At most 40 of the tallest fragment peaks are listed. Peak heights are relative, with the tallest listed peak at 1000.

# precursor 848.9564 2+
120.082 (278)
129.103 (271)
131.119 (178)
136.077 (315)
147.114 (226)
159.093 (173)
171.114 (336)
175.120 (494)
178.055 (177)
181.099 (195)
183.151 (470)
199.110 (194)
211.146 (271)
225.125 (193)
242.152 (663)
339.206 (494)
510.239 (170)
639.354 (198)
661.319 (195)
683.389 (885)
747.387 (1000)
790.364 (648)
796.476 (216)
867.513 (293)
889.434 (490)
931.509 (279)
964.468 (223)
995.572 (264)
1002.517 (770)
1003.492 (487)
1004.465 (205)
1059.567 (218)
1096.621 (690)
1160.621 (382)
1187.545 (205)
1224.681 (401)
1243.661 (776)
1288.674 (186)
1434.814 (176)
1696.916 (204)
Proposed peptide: PTPIQTQAIPAIM[Oxidation]SGR
Probability: 0.85
PTMs: oxidation on M13; Chemical formula: C73H125N21O23S; Calculated monoisotopic mass: 1695.8978 Da; Stretches of unproven order: P1-T2, P3-I4, A8-I9, P10-G15
Peak annotations: {"175.120": "y1", "747.387": "y7", "931.509": "y9", "1059.567": "y10", "1160.621": "y11", "1288.674": "y12", "199.110": "b2", "683.389": "y7-CH4SO", "796.476": "y8-CH4SO", "867.513": "y9-CH4SO", "995.572": "y10-CH4SO", "1096.621": "y11-CH4SO", "1224.681": "y12-CH4SO", "1434.814": "y14-CH4SO", "181.099": "b2-H2O", "171.114": "a2", "1696.916": "prec", "339.206": "int. PIQ", "639.354": "int. PIQTQA"}

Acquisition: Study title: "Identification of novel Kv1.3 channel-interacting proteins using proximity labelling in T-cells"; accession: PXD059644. Derived from Homo sapiens. The sample: strain: Jurkat clone E6-1; material: cells; medium: RPMI-1640 with 10% FBS. Proteins were digested with trypsin. Mass spectrometer used: Q Exactive. Peaks come from MaxQuant's processed lists, in which most multiply charged fragments are given as 1+.